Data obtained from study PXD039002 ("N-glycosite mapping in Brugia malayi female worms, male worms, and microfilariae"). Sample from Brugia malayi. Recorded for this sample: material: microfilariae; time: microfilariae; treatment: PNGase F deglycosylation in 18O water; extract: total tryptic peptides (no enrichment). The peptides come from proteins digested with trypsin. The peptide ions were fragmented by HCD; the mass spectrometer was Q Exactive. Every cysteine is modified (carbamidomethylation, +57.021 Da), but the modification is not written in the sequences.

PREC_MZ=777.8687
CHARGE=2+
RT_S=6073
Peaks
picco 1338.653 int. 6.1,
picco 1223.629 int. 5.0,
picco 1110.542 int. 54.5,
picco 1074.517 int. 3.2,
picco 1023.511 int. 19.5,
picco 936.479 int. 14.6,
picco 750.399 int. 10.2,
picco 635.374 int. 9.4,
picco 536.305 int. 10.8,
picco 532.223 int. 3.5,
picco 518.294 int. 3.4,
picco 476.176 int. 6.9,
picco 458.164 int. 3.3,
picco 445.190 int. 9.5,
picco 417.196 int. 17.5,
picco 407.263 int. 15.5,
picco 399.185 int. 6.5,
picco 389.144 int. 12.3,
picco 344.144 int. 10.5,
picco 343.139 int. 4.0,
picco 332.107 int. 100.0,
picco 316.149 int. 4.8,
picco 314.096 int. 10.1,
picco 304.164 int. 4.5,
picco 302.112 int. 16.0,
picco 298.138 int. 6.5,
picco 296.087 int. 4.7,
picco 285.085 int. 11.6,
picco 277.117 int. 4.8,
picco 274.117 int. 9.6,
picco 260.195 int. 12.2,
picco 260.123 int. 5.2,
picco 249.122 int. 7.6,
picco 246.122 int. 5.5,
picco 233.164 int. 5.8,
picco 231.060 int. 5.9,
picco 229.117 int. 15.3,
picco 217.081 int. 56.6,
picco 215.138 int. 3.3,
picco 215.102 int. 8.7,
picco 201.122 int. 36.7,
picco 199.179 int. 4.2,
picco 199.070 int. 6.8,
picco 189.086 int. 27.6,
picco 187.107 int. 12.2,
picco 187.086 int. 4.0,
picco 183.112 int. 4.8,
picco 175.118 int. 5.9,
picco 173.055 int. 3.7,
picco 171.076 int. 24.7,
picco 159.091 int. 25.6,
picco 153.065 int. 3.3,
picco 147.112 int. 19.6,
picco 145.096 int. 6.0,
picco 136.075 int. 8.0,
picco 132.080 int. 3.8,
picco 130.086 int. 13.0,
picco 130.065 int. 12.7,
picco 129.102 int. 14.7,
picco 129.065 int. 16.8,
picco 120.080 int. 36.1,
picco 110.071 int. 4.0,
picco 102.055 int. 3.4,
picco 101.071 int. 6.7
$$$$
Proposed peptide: TDDISSWDVEFLK
Probability: 99%
Formula: C70H103N15O25 | Monoisotopic mass: 1553.7250 Da | Precursor mass error: -1.4 ppm | Residues the ladder does not order: T1-D2
Matched peaks:
102.055: immonium E
120.080: immonium F
129.102: y1-H2O
130.086: y1-NH3
147.112: y1
159.091: immonium W
183.112: internal-IS-H2O
187.107: internal-DV-CO
189.086: a2
199.070: b2-H2O
201.122: internal-IS
215.102: internal-DV
217.081: b2
229.117: internal-DI
231.060: internal-DD
246.122: internal-SW-CO
249.122: internal-EF-CO
260.195: y2
274.117: internal-SW
277.117: internal-EF
298.138: internal-DIS-H2O
302.112: internal-WD
314.096: b3-H2O
316.149: internal-DIS
332.107: b3
344.144: internal-DDI
389.144: internal-SWD
407.263: y3
417.196: a4
445.190: b4
476.176: internal-SSWD
518.294: y4-H2O
532.223: b5
536.305: y4
635.374: y5
750.399: y6
936.479: y7
1023.511: y8
1110.542: y9
1223.629: y10
1338.653: y11